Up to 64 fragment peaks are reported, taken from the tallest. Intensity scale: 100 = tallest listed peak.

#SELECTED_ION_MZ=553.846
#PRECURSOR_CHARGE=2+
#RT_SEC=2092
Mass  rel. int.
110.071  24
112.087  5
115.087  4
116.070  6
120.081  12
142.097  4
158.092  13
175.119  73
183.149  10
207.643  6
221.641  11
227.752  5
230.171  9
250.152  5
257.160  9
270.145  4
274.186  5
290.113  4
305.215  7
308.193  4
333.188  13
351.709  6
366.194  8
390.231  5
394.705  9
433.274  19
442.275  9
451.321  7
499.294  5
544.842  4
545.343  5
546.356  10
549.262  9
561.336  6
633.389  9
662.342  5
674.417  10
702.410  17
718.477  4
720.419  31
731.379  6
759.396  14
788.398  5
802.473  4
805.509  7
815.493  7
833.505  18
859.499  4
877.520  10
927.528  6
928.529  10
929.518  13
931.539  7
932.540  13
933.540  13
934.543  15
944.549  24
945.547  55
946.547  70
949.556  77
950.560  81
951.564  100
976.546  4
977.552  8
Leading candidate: (tmtpro)-QLSSLVR
Reliability: 0.90
Other contenders: (tmtpro)-QISSLVR [0.05]
Mass alone cannot separate the I and L versions.
Modified residues: a TMTpro tag on the N-terminus | Intensity explained: 26% | Residues whose order the peaks leave open: none
Fragment matches, assuming the first:
  112.087 imm(R-NH3)
  158.092 y1-NH3
  175.119 y1
  257.160 y2-NH3
  274.186 y2
  305.215 whole tag
  433.274 b1
  544.842 p-H2O²⁺
  545.343 p-H2O²⁺+i
  546.356 b2
  561.336 y5
  633.389 b3
  674.417 y6
  702.410 b4-H2O
  720.419 b4
  805.509 a5
  815.493 b5-H2O
  833.505 b5

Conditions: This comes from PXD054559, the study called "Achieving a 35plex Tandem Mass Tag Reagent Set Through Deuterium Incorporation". Sample organism: Homo sapiens. Recorded for this sample: material: cells. Proteins were cut into peptides with trypsin. Fragmentation by HCD.